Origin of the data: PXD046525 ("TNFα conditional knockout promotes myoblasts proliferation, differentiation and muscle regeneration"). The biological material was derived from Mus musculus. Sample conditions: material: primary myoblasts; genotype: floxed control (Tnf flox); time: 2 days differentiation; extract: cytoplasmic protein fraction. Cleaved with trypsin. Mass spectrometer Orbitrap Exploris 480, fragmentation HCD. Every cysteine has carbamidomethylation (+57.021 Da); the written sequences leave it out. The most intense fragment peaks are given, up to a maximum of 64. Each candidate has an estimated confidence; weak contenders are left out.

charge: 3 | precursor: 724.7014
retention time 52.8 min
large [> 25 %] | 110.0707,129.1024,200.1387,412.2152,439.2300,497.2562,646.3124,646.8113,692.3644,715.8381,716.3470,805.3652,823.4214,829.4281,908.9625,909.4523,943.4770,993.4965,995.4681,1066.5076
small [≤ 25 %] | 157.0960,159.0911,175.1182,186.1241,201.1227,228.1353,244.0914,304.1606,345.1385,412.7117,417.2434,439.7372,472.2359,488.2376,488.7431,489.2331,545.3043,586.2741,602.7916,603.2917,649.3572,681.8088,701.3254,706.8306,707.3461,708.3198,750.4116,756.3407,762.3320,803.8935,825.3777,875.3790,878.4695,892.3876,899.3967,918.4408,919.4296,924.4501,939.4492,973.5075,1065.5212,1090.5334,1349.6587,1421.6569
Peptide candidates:
1. SLHTPLTQDIAGDPSYEISK [90%]
Modified residues: none | Chemical formula: C95H150N24O34 | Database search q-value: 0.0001 | Protein's organism: Mus musculus | Measured neutral mass: 2171.082 Da | Order not fixed by the main ion series: S1-L2, H3-T4, P5-L6, G12-D13, P14-K20
Fragment matches: y7 (823.4214), y7(2+) (412.2152), y9 (995.4681), y10 (1066.5076), b2 (201.1227), b4 (439.2300), b6 (649.3572), b7 (750.4116), b8 (878.4695), b8(2+) (439.7372), b9 (993.4965), b9(2+) (497.2562), b13 (1349.6587), y1-H2O (129.1024), y9-H2O(2+) (489.2331), y17-H2O(2+) (908.9625), y17-NH3(2+) (909.4523), b9-NH3(2+) (488.7431), internal-AGD (244.0914), internal-TQD (345.1385), imm. H (110.0707)